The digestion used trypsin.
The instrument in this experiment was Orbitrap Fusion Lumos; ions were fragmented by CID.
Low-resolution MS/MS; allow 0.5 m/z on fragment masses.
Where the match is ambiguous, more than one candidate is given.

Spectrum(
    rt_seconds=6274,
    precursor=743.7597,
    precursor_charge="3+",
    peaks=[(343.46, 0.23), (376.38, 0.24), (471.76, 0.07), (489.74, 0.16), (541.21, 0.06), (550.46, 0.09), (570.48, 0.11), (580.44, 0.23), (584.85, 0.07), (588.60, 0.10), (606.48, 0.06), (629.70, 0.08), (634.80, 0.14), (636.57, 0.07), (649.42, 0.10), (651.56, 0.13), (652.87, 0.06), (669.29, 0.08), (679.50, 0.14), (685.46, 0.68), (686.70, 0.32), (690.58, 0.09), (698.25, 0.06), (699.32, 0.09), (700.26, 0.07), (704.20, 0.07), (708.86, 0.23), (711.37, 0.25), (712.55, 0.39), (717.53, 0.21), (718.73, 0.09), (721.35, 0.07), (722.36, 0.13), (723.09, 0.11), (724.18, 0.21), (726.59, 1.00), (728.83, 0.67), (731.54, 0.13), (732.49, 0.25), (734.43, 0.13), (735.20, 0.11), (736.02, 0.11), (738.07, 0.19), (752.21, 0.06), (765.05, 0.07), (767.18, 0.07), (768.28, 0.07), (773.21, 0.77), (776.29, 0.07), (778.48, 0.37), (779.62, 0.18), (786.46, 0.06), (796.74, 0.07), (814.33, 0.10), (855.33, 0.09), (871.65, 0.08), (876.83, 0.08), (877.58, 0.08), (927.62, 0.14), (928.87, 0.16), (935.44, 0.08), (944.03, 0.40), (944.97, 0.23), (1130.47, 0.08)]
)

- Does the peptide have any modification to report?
  Yes. Reportable: a TMT 6/10/11-plex tag on the N-terminus and a TMT 6/10/11-plex tag on K17.

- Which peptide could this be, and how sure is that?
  {"[TMT6plex]-LPPAAVPSHSDNEPVIK[TMT6plex]": 0.99}

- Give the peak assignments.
  726.59 [y11++]; 773.21 [b13++]; 685.46 [y4]; 944.03 [y16++]; 778.48 [b6]; 376.38 [y1]; 343.46 [b1 or y4++]; 708.86 [b12++]; 738.07 [precursor-H2O+++]; 779.62 [b6 M+1]; 928.87 [y6]; 927.62 [b16++]; 634.80 [y9++]; 679.50 [b5]; 651.56 [b11++ or a5]; 570.48 [y3-H2O]; 588.60 [y3]; 550.46 [b9++]; 776.29 [y12++]; 767.18 [y12-H2O++]; 796.74 [y5-H2O]

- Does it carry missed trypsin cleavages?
  Missed sites: 0.

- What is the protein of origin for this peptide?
  Protocadherin Fat 2 (FAT2, Q9NYQ8), residues 4148 to 4164.

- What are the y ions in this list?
  y1, y3, y4, y6, y9, y11, y12 and y16.

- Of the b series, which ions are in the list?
  b5, b6, b9, b12, b13 and b16.